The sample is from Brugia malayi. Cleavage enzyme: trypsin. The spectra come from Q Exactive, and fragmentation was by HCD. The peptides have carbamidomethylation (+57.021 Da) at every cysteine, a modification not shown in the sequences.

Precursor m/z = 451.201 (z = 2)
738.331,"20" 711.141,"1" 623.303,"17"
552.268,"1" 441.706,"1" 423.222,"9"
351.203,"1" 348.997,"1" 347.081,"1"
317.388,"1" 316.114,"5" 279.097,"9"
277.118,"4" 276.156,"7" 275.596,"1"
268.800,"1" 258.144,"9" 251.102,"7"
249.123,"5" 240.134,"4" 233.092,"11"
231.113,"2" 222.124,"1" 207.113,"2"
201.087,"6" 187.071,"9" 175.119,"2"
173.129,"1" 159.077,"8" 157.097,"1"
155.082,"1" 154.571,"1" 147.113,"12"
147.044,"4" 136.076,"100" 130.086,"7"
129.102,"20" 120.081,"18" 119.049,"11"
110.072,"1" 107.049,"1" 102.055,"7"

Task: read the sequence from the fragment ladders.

With a charge of 2+, the precursor at m/z 451.201 amounts to 900.387 Da as a neutral molecule.

From the C-terminus, the y series, with water plus one proton (19.018) as its origin:
y1 147.113: +128.095 = K
y2 276.156: +129.043 = E
y3 423.222: +147.066 = F
y4 552.268: +129.046 = E
y5 623.303: +71.035 = A
y6 738.331: +115.028 = D
Between the last y ion and the whole peptide (MH+): 163.06 = Y

It matches YDAEFEK, which is 900.387 Da by calculation.

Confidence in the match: 0.99
Ions assigned: 102.055 (imm(E)), 120.081 (imm(F)), 129.102 (y(1)-H2O), 130.086 (y(1)-NH3), 136.076 (imm(Y)), 147.113 (y(1)), 159.077 (int DA-CO), 187.071 (int DA), 201.087 (int AE), 249.123 (int EF-CO), 251.102 (a(2)), 258.144 (y(2)-H2O), 276.156 (y(2)), 277.118 (int EF), 279.097 (b(2)), 316.114 (int DAE), 423.222 (y(3)), 552.268 (y(4)), 623.303 (y(5)), 738.331 (y(6))